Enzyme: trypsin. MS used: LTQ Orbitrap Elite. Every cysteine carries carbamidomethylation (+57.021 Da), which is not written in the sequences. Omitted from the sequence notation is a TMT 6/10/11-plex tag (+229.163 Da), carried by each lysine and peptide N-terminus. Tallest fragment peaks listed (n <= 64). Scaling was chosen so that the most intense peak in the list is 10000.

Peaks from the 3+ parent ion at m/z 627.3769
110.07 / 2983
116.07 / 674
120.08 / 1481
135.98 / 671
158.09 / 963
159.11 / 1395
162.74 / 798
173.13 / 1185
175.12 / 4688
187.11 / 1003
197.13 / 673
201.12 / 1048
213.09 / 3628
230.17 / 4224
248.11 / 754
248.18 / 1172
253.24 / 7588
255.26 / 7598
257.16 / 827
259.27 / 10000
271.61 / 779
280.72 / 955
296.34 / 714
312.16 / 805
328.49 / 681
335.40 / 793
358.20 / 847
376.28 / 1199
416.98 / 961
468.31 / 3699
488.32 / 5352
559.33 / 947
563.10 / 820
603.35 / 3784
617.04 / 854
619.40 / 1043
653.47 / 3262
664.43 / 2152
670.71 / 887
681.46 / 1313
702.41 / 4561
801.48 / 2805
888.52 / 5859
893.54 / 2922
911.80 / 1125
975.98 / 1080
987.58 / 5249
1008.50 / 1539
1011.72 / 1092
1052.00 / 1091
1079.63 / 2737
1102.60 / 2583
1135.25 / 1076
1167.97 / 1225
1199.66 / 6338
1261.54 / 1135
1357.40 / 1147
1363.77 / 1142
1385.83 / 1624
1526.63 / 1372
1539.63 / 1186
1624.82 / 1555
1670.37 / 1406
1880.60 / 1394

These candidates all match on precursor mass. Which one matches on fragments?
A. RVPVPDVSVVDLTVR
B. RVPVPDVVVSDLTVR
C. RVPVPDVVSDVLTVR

A, namely RVPVPDVSVVDLTVR. Matched ions (b and y): 12 for A, 9 for B and 9 for C.

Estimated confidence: high, 99%
Matched peaks: 158.09 is y1-17, 159.11 is int(VS-28), 173.13 is int(TV-28), 175.12 is y1, 187.11 is int(VS), 197.13 is int(VP), 201.12 is int(TV), 213.09 is int(PD), 230.17 is cleaved tag, 257.16 is y2-17, 312.16 is int(VPD), 358.20 is y3-17, 468.31 is b2-17, 488.32 is y4, 603.35 is y5, 653.47 is a4, 664.43 is b4-17, 681.46 is b4, 702.41 is y6, 801.48 is y7, 888.52 is y8, 893.54 is b6, 987.58 is y9, 1079.63 is b8, 1102.60 is y10, 1199.66 is y11